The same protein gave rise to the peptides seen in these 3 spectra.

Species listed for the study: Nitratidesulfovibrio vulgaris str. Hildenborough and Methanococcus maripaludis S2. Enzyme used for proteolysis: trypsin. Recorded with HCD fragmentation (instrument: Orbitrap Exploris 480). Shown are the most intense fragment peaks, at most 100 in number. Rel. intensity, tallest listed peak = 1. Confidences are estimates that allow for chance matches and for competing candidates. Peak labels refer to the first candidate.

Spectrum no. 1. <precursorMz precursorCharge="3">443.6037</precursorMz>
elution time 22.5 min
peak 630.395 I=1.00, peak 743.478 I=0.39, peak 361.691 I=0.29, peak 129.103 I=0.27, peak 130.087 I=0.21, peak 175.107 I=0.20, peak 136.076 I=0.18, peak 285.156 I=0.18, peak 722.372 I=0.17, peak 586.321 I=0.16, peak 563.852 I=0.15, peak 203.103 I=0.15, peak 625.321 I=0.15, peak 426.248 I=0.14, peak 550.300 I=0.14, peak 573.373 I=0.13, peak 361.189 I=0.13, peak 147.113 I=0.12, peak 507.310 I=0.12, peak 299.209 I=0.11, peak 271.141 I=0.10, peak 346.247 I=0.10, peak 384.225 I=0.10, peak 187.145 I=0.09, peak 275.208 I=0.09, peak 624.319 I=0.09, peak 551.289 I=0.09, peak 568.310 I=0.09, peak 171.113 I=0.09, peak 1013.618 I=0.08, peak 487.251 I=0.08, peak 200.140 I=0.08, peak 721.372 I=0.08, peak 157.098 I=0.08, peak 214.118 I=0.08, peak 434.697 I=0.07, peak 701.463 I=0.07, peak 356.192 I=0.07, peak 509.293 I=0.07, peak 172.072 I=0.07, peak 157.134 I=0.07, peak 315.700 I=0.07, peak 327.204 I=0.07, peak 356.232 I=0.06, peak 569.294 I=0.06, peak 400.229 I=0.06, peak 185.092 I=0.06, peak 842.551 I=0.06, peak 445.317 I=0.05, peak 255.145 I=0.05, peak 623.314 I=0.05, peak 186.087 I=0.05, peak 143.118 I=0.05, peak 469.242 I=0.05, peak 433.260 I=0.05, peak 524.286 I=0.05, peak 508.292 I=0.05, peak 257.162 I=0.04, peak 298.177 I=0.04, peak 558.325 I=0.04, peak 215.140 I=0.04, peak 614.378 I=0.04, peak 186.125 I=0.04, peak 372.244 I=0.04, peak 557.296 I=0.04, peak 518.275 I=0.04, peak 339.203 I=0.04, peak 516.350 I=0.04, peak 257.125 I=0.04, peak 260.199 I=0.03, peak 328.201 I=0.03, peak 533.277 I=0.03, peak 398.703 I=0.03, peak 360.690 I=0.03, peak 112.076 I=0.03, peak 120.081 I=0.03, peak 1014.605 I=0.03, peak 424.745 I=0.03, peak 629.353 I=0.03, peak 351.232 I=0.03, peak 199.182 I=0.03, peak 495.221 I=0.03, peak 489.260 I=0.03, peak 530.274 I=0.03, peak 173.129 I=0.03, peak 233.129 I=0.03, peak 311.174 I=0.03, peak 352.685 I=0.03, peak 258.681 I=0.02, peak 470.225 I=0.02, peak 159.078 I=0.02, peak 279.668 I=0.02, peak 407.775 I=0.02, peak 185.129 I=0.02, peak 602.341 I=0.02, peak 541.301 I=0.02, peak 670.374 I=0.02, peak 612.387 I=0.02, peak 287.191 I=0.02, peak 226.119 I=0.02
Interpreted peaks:
- 147.113: y1
- 275.208: y2
- 346.247: y3
- 445.317: y4
- 516.350: y5
- 258.681: y5++
- 573.373: y6
- 287.191: y6++
- 630.395: y7
- 315.700: y7++
- 743.478: y8
- 372.244: y8++
- 842.551: y9
- 1013.618: y11
- 507.310: y11++
- 563.852: y12++
- 614.378: y13++
- 203.103: b2
- 487.251: b5
- 586.321: b6
- 129.103: y1-H2O
- 130.087: y1-NH3
- 185.092: b2-H2O
- 298.177: b3-H2O
- 469.242: b5-H2O
- 470.225: b5-NH3
- 568.310: b6-H2O
- 569.294: b6-NH3
- 175.107: a2
- 558.325: a6
- 143.118: IG-CO internal
- 171.113: IG internal
- 172.072: GN internal
- 186.087: GGA internal
- 186.125: NV-CO internal
- 187.145: TI-CO internal
- 200.140: AK internal
- 214.118: NV internal
- 215.140: TI internal
- 271.141: GNV internal
- 285.156: IGN internal
- 299.209: VAK internal
- 327.204: NVI internal
- 384.225: IGNV internal
ID: TTIGNVIGGAVAKK
Match probability: 0.99
Not ruled out: n/a

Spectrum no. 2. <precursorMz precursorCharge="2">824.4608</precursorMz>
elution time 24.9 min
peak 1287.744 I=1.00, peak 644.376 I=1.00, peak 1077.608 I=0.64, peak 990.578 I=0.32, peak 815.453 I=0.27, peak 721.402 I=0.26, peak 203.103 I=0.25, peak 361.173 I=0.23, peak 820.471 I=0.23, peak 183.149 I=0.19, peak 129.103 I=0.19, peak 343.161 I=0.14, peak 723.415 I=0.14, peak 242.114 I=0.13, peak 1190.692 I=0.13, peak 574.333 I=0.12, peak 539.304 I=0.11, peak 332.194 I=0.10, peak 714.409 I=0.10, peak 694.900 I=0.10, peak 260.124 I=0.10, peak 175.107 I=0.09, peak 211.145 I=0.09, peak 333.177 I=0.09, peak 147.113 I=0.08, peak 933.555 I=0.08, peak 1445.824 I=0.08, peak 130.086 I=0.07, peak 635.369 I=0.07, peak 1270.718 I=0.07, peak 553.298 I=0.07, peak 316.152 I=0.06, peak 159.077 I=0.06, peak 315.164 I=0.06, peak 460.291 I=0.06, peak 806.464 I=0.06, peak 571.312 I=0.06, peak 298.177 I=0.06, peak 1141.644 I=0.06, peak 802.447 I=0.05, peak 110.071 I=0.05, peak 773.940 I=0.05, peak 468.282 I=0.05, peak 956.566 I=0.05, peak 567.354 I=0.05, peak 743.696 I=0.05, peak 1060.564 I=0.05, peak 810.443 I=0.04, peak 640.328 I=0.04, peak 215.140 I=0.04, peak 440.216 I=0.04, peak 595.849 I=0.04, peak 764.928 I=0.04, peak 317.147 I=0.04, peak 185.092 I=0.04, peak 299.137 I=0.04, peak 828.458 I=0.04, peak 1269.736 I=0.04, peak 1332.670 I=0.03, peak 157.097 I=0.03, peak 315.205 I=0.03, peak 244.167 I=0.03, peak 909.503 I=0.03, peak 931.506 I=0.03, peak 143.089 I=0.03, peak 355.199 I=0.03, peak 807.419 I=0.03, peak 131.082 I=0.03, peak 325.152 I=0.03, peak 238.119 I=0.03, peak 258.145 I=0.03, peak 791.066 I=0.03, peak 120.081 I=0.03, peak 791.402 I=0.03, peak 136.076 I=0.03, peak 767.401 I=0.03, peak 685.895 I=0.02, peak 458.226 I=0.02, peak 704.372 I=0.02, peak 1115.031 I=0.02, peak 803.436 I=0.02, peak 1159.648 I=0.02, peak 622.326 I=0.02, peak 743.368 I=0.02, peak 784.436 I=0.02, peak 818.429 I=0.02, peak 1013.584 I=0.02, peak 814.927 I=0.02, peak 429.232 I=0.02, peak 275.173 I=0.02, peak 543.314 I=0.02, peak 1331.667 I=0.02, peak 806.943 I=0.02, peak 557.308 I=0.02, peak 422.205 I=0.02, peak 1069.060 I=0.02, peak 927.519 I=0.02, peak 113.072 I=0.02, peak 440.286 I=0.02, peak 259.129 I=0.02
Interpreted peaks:
- 147.113: y1
- 275.173: y2
- 332.194: y3
- 460.291: y4
- 574.333: y5
- 721.402: y6
- 820.471: y7
- 933.555: y8
- 990.578: y9
- 1077.608: y10
- 539.304: y10++
- 1190.692: y11
- 595.849: y11++
- 1287.744: y12
- 644.376: y12++
- 694.900: y13++
- 1445.824: y14
- 723.415: y14++
- 773.940: y15++
- 203.103: b2
- 260.124: b3
- 361.173: b4
- 458.226: b5
- 571.312: b6
- 927.519: b10
- 129.103: y1-H2O
- 130.086: y1-NH3
- 258.145: y2-NH3
- 315.164: y3-NH3
- 557.308: y5-NH3
- 704.372: y6-NH3
- 803.436: y7-NH3
- 1269.736: y12-H2O
- 1270.718: y12-NH3
- 635.369: y12-H2O++
- 685.895: y13-H2O++
- 714.409: y14-H2O++
- 764.928: y15-H2O++
- 185.092: b2-H2O
- 242.114: b3-H2O
- 343.161: b4-H2O
- 440.216: b5-H2O
- 553.298: b6-H2O
- 640.328: b7-H2O
- 810.443: b9-H2O
- 909.503: b10-H2O
- 175.107: a2
- 333.177: a4
- 543.314: a6
- 815.453: parent-H2O++
- 131.082: TG-CO internal
- 159.077: TG internal
- 183.149: PI-CO internal
- 211.145: PI internal
- 298.177: PIS internal
- 355.199: PISG internal
- 468.282: PISGL internal
- 567.354: PISGLV internal
- 120.081: imm F
ID: TTGTPISGLVFNKGQK
Match probability: 0.99
Not ruled out: n/a

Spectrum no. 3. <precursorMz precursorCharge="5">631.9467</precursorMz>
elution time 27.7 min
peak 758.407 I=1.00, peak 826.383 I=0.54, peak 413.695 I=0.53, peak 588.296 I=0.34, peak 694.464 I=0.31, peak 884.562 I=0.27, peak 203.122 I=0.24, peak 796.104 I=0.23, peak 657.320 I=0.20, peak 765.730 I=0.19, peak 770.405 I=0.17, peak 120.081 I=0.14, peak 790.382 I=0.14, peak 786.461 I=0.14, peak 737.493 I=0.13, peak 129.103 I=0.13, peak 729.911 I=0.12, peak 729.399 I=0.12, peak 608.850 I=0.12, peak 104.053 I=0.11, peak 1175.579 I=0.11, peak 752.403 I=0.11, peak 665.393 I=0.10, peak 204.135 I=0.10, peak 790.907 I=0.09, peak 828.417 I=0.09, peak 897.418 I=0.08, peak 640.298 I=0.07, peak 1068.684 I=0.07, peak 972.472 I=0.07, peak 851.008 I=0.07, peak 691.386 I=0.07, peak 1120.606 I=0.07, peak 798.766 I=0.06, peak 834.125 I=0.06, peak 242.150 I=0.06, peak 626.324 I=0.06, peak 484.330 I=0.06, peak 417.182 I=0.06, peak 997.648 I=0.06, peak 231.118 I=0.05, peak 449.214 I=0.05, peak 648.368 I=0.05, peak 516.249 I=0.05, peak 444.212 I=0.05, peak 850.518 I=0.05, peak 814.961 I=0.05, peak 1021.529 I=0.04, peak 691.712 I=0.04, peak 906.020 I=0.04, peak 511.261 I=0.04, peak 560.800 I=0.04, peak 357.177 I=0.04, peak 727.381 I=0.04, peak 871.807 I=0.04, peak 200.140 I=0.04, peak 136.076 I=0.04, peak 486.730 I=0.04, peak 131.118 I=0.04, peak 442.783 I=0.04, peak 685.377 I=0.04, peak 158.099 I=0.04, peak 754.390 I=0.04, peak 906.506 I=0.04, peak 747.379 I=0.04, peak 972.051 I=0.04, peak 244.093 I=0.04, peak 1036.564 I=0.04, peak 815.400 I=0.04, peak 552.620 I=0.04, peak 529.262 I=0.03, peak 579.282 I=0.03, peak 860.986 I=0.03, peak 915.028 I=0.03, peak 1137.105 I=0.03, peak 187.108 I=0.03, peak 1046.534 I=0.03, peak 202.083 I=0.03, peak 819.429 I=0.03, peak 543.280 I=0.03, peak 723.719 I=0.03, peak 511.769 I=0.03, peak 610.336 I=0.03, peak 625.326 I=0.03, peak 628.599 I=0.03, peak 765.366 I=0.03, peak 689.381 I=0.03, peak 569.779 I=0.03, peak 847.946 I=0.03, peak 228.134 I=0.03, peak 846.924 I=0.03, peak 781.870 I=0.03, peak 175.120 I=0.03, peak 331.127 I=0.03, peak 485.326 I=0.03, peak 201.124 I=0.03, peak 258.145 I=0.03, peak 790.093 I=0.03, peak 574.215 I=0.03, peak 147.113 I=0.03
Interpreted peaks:
- 175.120: y1
- 484.330: y4
- 694.464: y6
- 608.850: y11++
- 665.393: y12++
- 729.911: y13++
- 786.461: y14++
- 850.518: y15++
- 915.028: y16++
- 972.051: y17++
- 648.368: y17+++
- 1036.564: y18++
- 691.386: y18+++
- 729.399: y19+++
- 1137.105: y20++
- 758.407: y20+++
- 796.104: y21+++
- 871.807: y23+++
- 242.150: b2
- 357.177: b3
- 444.212: b4
- 543.280: b5
- 657.320: b6
- 770.405: b7
- 906.020: y16-H2O++
- 906.506: y16-NH3++
- 640.298: b6-NH3
- 752.403: b7-H2O
- 228.134: IGG internal
- 331.127: QDS internal
ID: IQDSVNLISNENEKIEIGGRHDPIIVPR
Match probability: 0.99
Not ruled out: n/a

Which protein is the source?
Chorismate synthase (aroC, Q6LXL7, Methanococcus maripaludis).

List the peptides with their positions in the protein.
TTGTPISGLVFNKGQK (74-89), TTIGNVIGGAVAKK (128-141), IQDSVNLISNENEKIEIGGRHDPIIVPR (318-345).

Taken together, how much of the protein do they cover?
The covered part amounts to 58 of 373 residues (16%).